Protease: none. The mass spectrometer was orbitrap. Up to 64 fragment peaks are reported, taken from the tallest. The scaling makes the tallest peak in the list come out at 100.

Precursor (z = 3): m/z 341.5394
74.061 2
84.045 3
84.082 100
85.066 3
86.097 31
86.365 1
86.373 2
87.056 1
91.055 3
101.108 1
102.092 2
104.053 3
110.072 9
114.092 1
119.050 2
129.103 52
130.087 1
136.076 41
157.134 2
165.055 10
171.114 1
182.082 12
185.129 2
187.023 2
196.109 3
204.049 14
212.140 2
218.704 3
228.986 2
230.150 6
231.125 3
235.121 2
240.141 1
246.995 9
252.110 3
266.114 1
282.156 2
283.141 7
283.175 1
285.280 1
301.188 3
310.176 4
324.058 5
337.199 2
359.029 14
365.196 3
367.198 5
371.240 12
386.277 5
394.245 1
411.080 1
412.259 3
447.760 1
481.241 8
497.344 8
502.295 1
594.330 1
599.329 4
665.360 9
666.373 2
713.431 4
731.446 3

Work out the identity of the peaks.
y1+ (182.082), y2+ (310.176), y3+ (367.198), y4+ (481.241), y5+ (594.330), y6+ (665.360), y8++ (447.760), b2+ (230.150), b7+ (713.431), b2-H2O+ (212.140), b3-NH3++ (171.114), b4-NH3+ (412.259), a1+ (101.108), internal TKA-H2O (283.175), internal TKA (301.188), imm. T (74.061), imm. K-NH3 (84.082), imm. L/I (86.097), imm. N (87.056), imm. Y (136.076)

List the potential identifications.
{"KTKAINGKY": "very high"}